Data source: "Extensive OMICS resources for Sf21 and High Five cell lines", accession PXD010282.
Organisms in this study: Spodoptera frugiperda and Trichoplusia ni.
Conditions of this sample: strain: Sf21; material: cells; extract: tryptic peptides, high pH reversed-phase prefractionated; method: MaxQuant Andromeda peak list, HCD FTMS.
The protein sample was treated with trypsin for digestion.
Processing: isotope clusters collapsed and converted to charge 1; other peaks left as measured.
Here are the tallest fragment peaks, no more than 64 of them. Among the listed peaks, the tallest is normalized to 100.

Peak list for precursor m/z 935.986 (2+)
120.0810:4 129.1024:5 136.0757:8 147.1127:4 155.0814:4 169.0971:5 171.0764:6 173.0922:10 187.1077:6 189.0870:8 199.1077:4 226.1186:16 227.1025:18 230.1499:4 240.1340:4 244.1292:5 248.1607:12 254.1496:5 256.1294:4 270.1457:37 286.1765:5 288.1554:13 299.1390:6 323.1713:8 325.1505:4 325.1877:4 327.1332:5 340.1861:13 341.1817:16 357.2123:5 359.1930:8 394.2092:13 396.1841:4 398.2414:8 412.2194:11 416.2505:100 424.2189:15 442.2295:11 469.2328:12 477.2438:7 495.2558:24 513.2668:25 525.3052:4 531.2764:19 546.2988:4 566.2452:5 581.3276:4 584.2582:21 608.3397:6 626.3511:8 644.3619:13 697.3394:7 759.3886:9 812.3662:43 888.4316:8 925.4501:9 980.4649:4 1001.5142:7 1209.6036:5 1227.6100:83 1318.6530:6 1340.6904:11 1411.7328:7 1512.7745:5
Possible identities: {"TSVATALPEIEDLDPATK": "99%"}
Elemental formula: C81H135N19O31; Calculated monoisotopic mass: 1869.9571 Da; Matched intensity: 73%; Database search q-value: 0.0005; Neutral mass: 1869.957 Da
Ions assigned:
120.0810 4 ?
129.1024 5 y1-H2O
136.0757 8 ?
147.1127 4 y1
155.0814 4 internal-AT-H2O
169.0971 5 internal-PA
171.0764 6 b2-H2O
173.0922 10 internal-AT
187.1077 6 internal-SV
189.0870 8 b2
199.1077 4 internal-PE-CO
226.1186 16 internal-ATA-H2O
227.1025 18 internal-PE
230.1499 4 y2-H2O
240.1340 4 ?
244.1292 5 internal-ATA
248.1607 12 y2
254.1496 5 ?
256.1294 4 ?
270.1457 37 b3-H2O
286.1765 5 internal-TAL
288.1554 13 b3
299.1390 6 ?
323.1713 8 ?
325.1505 4 ?
325.1877 4 ?
327.1332 5 ?
340.1861 13 internal-LPE
341.1817 16 b4-H2O
357.2123 5 internal-ATAL
359.1930 8 b4
394.2092 13 ?
396.1841 4 ?
398.2414 8 y4-H2O
412.2194 11 ?
416.2505 100 y4
424.2189 15 ?
442.2295 11 b5-H2O
469.2328 12 internal-PEIE
477.2438 7 ?
495.2558 24 ?
513.2668 25 b6-H2O
525.3052 4 ?
531.2764 19 b6
546.2988 4 ?
566.2452 5 ?
581.3276 4 ?
584.2582 21 internal-PEIED
608.3397 6 ?
626.3511 8 b7-H2O
644.3619 13 b7
697.3394 7 internal-PEIEDL
759.3886 9 y7
812.3662 43 ?
888.4316 8 y8
925.4501 9 ?
980.4649 4 ?
1001.5142 7 y9
1209.6036 5 b12-H2O
1227.6100 83 b12
1318.6530 6 ?
1340.6904 11 b13
1411.7328 7 y13
1512.7745 5 y14